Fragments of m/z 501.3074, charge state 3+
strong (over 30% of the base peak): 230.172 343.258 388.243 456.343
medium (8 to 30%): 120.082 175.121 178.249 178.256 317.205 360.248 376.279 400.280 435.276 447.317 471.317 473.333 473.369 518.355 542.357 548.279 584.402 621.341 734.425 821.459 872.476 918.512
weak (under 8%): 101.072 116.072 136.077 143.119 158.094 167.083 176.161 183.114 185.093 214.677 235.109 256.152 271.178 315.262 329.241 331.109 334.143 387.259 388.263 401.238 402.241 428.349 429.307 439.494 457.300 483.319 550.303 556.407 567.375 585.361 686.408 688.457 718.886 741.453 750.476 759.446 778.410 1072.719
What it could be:
* [TMT6plex]-IIQPSLADFLR (prob. 99%)
PTMs: a TMT 6/10/11-plex tag on the N-terminus
Calculated mass: 1500.8867 Da
Bond coverage: 9 of 10
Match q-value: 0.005
Protein: Flagellar hook-associated protein 3 (Dhaf_4194, B8FTV9)
Location: 317-327
Neutral mass: 1500.900 Da
Order taken from the database: F9-L10
Annotated peaks:
230.172 → cleaved tag
343.258 → b1
456.343 → b2
584.402 → b3
621.341 → y5
175.121 → y1
120.082 → imm. F
734.425 → y6
821.459 → y7
435.276 → y3
918.512 → y8
550.303 → y4
315.262 → a1
101.072 → imm. Q
750.476 → b5-H2O
556.407 → a3
271.178 → y2-NH3
334.143 → internal ADF
428.349 → a2
158.094 → y1-NH3
567.375 → b3-NH3

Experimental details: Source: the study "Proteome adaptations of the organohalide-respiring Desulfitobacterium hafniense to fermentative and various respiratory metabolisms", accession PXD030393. Sample origin: Desulfitobacterium hafniense DCB-2. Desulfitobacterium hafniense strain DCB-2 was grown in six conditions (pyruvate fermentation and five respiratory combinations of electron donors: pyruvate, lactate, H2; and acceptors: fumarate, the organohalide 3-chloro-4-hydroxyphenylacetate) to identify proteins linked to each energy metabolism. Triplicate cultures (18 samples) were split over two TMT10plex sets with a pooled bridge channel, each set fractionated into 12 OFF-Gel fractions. The sample: strain: DCB-2; material: cells; extract: OFF-Gel peptide fraction; fraction: 07. Enzyme: trypsin. These are HCD spectra acquired on Orbitrap Fusion Lumos.